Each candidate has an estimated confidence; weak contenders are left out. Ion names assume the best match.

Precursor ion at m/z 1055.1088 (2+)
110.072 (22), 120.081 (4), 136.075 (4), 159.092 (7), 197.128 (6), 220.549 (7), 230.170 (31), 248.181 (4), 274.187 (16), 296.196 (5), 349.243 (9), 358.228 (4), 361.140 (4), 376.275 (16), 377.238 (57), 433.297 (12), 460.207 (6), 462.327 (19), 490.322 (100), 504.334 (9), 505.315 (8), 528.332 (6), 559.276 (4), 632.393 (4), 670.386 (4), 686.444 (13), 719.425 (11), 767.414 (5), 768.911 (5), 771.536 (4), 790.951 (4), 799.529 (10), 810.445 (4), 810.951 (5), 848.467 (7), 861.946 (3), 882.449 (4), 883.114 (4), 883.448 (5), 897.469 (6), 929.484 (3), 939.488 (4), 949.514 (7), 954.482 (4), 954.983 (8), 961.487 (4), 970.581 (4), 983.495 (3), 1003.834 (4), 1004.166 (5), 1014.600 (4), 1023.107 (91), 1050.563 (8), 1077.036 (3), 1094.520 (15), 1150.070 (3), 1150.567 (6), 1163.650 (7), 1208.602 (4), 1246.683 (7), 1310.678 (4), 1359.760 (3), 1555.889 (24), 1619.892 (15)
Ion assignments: 376.28 [y1], 433.30 [y2], 504.33 [y3], 632.39 [y4], 719.43 [y5], 848.47 [y6], 949.51 [y7], 1050.56 [y8], 1163.65 [y9], 1310.68 [y10], 1619.89 [y13], 810.45 [y13^2+], 377.24 [b1], 490.32 [b2], 686.44 [b4], 799.53 [b5], 1246.68 [y10-CH4SO], 1359.76 [y11-CH4SO], 1555.89 [y13-CH4SO], 349.24 [a1], 462.33 [a2], 771.54 [a5], 1023.11 [precursor-CH4SO^2+], 197.13 [int. PV], 120.08 [imm F], 230.17 [whole tag], 810.95 [y13^2+ iso1]
Top hit: (+229.16)-FIPVIM(+15.99)LTTESQAGK(+229.16)
Match confidence: 99%
Formula: C90[13C]8H163N19[15N]2O27S
Mass error: +3.5 ppm
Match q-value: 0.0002
Protein: Response regulator (DQK91_07230, A0A6P1ZM92)
Residues: 75-89
Taxon: Oceanidesulfovibrio marinus

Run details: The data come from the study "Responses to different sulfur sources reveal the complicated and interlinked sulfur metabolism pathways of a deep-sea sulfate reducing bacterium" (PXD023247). This sample is of Oceanidesulfovibrio marinus origin. Recorded for this sample: run type: fraction series; strain: CS1; material: cells. Protein cleavage by trypsin. The spectra come from Q Exactive Plus, and fragmentation was by HCD.